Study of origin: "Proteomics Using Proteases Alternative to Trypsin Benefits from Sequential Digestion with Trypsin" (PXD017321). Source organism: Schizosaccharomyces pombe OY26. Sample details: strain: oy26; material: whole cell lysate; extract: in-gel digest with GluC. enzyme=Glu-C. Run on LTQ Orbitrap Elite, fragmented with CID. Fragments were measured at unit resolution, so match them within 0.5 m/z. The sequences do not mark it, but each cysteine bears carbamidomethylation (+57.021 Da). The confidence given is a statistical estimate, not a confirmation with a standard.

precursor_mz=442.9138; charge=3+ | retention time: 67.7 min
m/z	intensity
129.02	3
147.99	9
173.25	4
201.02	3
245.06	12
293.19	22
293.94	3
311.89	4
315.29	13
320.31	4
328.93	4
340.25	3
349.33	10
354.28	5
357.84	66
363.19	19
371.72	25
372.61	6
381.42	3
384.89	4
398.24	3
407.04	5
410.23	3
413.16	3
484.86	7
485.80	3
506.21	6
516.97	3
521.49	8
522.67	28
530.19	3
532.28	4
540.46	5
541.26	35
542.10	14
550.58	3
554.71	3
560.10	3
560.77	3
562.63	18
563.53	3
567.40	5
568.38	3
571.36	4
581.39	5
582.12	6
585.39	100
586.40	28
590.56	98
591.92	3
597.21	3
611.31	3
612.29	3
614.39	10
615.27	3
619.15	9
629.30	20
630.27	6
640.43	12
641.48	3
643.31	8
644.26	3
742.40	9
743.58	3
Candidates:
#1 VKN[Deamidated]GNDLPKLVE	favoured, 80%
#2 VKNGN[Deamidated]DLPKLVE	outside chance, 15%
Protein: Elongation factor 2 (eft201, O14460)
Species: Schizosaccharomyces pombe
Fragment annotation under the best match: 585.39: y5; 590.56: b11 2+; 541.26: b10 2+; 586.40: y5 iso1; 371.72: b7 2+; 293.19: y5 2+; 629.30: b6; 315.29: b6 2+ or a3; 614.39: y11 2+; 742.40: b7; 147.99: y1; 630.27: b6 iso1; 567.40: y5-H2O; 743.58: b7 iso1